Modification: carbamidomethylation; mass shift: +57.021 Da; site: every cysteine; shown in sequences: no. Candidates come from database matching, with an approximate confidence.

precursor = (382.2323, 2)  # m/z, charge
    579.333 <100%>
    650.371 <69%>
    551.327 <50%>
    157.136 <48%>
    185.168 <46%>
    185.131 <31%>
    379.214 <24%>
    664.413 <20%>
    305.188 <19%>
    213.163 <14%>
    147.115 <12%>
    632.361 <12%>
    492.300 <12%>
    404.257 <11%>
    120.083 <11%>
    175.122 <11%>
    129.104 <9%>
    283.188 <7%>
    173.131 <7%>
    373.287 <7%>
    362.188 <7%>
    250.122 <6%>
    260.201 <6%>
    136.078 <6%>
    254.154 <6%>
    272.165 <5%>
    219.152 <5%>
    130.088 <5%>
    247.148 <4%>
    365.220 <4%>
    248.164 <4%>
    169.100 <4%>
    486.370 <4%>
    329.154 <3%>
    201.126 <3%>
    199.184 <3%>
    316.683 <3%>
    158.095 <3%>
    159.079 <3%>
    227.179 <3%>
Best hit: IASLGFR
Probability: 99%
Other possibilities: nothing close
Mods: none | Precursor mass error: +14.7 ppm | Bonds covered: 5 of 6 | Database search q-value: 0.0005 | Protein match: DNA mismatch repair protein MutL (mutL, A0A2X0S420) | Residues: 91-97 | Species: Brochothrix thermosphacta
Fragment matches:
175.122	y1
379.214	y3
492.300	y4
579.333	y5
650.371	y6
185.131	b2
272.165	b3
158.095	y1-17
362.188	y3-17
632.361	y6-18
316.683	y6-18^2+
254.154	b3-18
157.136	a2
159.079	internal AS
173.131	internal SL-28
201.126	internal SL
120.083	immonium F

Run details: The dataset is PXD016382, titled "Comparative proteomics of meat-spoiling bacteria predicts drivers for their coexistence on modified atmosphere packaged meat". The sample: material: bacterial cells; medium: meat simulation medium; time: exponential growth phase. Digestion: trypsin. Fragmentation was carried out by HCD, with Q Exactive HF-X as the instrument.